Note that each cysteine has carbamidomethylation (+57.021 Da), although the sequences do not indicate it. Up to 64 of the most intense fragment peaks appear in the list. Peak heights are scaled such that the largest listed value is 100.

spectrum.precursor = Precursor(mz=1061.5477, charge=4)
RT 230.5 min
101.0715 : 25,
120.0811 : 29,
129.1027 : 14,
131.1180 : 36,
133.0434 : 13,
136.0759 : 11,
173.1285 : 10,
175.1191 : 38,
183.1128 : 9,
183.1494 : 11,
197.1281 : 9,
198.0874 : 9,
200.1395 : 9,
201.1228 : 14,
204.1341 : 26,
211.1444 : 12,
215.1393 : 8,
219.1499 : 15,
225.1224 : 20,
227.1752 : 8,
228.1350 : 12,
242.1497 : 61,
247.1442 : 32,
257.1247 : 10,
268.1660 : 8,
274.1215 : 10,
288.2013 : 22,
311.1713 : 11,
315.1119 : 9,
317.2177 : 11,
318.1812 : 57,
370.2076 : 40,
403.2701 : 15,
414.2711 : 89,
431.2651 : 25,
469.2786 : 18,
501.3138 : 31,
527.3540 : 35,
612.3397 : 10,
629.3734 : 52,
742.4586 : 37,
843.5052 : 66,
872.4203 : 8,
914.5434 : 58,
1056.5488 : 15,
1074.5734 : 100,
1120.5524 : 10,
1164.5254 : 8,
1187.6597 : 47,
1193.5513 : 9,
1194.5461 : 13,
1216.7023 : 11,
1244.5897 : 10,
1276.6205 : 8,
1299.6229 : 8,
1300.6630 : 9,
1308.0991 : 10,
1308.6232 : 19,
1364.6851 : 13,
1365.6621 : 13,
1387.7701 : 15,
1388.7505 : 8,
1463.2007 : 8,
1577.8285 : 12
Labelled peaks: 175.1191 is y1 | 288.2013 is y2 | 501.3138 is y4 | 629.3734 is y5 | 742.4586 is y6 | 843.5052 is y7 | 914.5434 is y8 | 1074.5734 is y9 | 1187.6597 is y10 | 1387.7701 is y12 | 242.1497 is b2 | 370.2076 is b3 | 469.2786 is b4 | 872.4203 is b22+++ | 1364.6851 is b23++ | 612.3397 is y5-NH3 | 225.1224 is b2-NH3 | 1193.5513 is b10-NH3 | 1299.6229 is b22-NH3++ | 1463.2007 is b25-H2O++ | 173.1285 is int SL-CO | 183.1128 is int SL-H2O | 197.1281 is int TL-H2O | 200.1395 is int QV-CO | 201.1228 is int SL | 215.1393 is int TL | 227.1752 is int LL | 228.1350 is int QV | 257.1247 is int QQ | 274.1215 is int LC | 101.0715 is imm Q | 120.0811 is imm F | 133.0434 is imm C(cam) | 1194.5461 is b10-NH3 isotope
Candidate: LQQVLQM(+15.99)ESHIQSTSDRIQFNDLQSLLCATLQNVLR, fairly confident
Modified residues: oxidation on M7; Molecular formula: C180H300N54O60S2; Calculated mass: 4242.1525 Da; Explained intensity: 60%; From protein: Importin subunit beta-1 (KPNB1, Q14974); Residues: 558-593; Protein's organism: Homo sapiens; Stretches of unproven order: L1-Q2, L5-D22, S25-L26, N33-V34

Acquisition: The sample analysed here came from Homo sapiens. Digestion of the proteins employed trypsin. The fragments were produced by HCD.